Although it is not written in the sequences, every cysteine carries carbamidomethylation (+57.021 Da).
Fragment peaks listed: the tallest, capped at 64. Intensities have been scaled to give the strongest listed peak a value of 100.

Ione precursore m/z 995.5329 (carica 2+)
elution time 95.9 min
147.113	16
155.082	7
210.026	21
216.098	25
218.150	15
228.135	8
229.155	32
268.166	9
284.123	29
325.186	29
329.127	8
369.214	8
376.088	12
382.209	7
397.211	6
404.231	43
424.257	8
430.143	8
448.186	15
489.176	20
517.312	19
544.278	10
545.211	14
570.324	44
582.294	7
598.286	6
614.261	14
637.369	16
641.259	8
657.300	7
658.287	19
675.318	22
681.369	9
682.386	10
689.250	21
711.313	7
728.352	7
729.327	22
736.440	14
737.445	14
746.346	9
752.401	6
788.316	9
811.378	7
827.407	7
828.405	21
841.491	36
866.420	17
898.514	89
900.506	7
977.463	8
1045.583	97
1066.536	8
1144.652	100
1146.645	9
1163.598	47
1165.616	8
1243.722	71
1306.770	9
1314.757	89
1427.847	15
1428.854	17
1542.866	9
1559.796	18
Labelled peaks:
y_1: 147.113
y_2: 218.150
y_3: 404.231
y_4: 517.312
y_7: 841.491
y_8: 898.514
y_9: 1045.583
y_10: 1144.652
y_11: 1243.722
y_12: 1314.757
y_13: 1427.847
b_4: 448.186
b_6: 675.318
b_7: 746.346
b_3-H2O: 329.127
b_6-H2O: 657.300
b_6-NH3: 658.287
b_7-NH3: 729.327
b_8-H2O: 827.407
internal GP: 155.082
internal TN: 216.098
internal NL: 228.135
internal PNL: 325.186
internal GPNL: 382.209
b_8-H2O iso1: 828.405
y_13 iso1: 1428.854
Best candidate: MTNTNLAVVFGPNLLWAK isolated at M+1 0.90
Formula: C92H145N23O24S
Bond coverage: 12 of 17
Taxon: Homo sapiens
Observed mass: 1989.051 Da (M+1 peak)
Order not shown by the fragments: M1-T4, P12-L14

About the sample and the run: The sample was prepared from Homo sapiens. Protein digestion was performed with trypsin. The experiment used HCD for fragmentation.